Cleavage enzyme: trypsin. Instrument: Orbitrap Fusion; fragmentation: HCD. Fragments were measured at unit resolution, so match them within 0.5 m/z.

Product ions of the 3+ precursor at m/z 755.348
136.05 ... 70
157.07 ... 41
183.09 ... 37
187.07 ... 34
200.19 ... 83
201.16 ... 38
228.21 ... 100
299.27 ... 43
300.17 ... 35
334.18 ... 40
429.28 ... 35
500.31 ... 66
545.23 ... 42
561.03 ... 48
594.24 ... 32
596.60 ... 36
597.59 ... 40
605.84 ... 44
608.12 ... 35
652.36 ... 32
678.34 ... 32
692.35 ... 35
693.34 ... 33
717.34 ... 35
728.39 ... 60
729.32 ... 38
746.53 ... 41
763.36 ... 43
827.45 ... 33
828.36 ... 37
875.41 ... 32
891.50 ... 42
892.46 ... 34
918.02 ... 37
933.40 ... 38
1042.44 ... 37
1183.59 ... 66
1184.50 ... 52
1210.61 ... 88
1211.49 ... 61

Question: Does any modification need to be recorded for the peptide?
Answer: Nope.

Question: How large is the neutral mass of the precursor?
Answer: M = (m/z − 1.00728) × 3 = 2263.022 Da.

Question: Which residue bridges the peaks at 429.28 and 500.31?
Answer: That is a gap of 71.03, so it matches alanine (A) (residue mass 71.04).

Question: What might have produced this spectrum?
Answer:
1. NLADFMAQYPATNVEVAGHTD (0.99)

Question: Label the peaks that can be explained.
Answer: 228.21 b2, 1210.61 y12, 200.19 a2, 136.05 immonium Y, 500.31 y5, 1211.49 y12 M+1, 728.39 y7, 605.84 y12^2, 763.36 b7, 299.27 b3, 891.50 b8, 1042.44 y10, 692.35 b6, 429.28 y4, 827.45 y8

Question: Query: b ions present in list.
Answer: b2, b3, b6, b7 and b8.

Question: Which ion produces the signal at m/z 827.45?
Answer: It is y8 at m/z 827.45: the last 8 residues (VEVAGHTD), charge 1+.

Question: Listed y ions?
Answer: y4, y5, y7, y8, y10 and y12.